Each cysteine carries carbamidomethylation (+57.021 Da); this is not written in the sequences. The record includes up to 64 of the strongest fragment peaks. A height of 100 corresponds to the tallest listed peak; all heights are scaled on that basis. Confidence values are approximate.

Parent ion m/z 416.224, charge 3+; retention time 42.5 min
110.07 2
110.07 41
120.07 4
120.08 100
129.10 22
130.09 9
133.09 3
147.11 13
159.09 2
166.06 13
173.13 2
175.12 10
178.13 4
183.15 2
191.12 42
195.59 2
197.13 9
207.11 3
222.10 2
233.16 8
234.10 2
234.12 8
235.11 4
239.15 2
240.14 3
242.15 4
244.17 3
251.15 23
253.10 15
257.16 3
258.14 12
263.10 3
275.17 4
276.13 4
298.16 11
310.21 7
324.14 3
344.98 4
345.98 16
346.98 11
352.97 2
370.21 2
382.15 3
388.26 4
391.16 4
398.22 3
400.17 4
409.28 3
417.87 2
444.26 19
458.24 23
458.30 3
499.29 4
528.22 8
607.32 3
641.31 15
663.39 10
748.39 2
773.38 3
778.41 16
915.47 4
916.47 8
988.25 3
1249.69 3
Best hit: AFIHDFQLQK
Match confidence: almost certain, 99%
Mods: none; Formula: C59H87N15O15; Calculated mass: 1245.6506 Da; Share of listed intensity explained: 65%; Bonds covered: 6 of 9; Observed mass: 1245.650 Da; Residues the ladder does not order: A1-I3, F6-Q7
Annotated peaks: 110.07 imm H, 120.08 imm F, 129.10 y1-H2O, 130.09 y1-NH3, 147.11 y1, 191.12 a2, 235.11 int(DF-CO), 242.15 int(QL), 251.15 int(IH), 253.10 int(HD), 257.16 y2-H2O, 258.14 y2-NH3, 263.10 int(DF), 275.17 y2, 276.13 int(FQ), 370.21 int(QLQ), 388.26 y3, 391.16 int(DFQ), 398.22 int(FIH), 400.17 int(HDF), 458.24 y7²⁺, 499.29 y4-NH3, 528.22 int(HDFQ), 663.39 y5, 778.41 y6, 915.47 y7

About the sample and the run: The sample was prepared from Homo sapiens. Peptides were produced with trypsin as the protease. For these spectra the fragmentation method was HCD.